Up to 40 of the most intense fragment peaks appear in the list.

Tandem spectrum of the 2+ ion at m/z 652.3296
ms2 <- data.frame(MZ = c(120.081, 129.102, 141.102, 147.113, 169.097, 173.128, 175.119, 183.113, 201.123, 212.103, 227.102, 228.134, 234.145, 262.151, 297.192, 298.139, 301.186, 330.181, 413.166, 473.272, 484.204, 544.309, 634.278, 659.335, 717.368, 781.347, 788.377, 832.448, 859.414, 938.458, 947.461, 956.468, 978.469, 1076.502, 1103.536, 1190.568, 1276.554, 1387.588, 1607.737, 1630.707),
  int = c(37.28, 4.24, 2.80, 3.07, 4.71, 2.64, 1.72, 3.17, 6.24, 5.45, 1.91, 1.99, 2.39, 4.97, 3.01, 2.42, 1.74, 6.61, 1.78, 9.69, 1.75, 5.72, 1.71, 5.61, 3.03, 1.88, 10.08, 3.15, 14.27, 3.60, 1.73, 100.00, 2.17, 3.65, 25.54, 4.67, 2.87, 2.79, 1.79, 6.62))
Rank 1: ISFPAEDAPAASK, firm, 99%
Molecular formula: C58H90N14O20 | Precursor mass error: -0.7 ppm | Bond coverage: 10 of 12 | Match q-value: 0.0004 | Neutral mass: 1302.645 Da | Stretches of unproven order: P9-A11
What each peak is:
120.08,imm. F
129.10,y1-H2O
141.10,internal PA-CO
147.11,y1
169.10,internal PA
173.13,a2
183.11,b2-H2O
201.12,b2
234.15,y2
298.14,internal PAE
330.18,b3-H2O
413.17,internal PAED
473.27,y5
484.20,internal PAEDA
544.31,y6
659.34,y7
788.38,y8
859.41,y9
938.46,y10-H2O
956.47,y10
1103.54,y11
1190.57,y12

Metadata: Organism(s): Nicotiana benthamiana. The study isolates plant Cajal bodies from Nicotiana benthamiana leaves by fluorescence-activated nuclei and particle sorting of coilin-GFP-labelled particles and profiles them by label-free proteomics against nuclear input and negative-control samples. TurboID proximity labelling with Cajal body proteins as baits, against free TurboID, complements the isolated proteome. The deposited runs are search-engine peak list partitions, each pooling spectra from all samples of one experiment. The sample: material: leaf nuclear fractions and isolated Cajal bodies; extract: fluorescence-activated sorted nuclei and particles, crosslink reversed; method: label-free, Orbitrap Exploris 480, top20 HCD; pooled peak list. Peptides were generated by digestion with trypsin. Processing: isotope clusters collapsed and converted to charge 1; other peaks left as measured.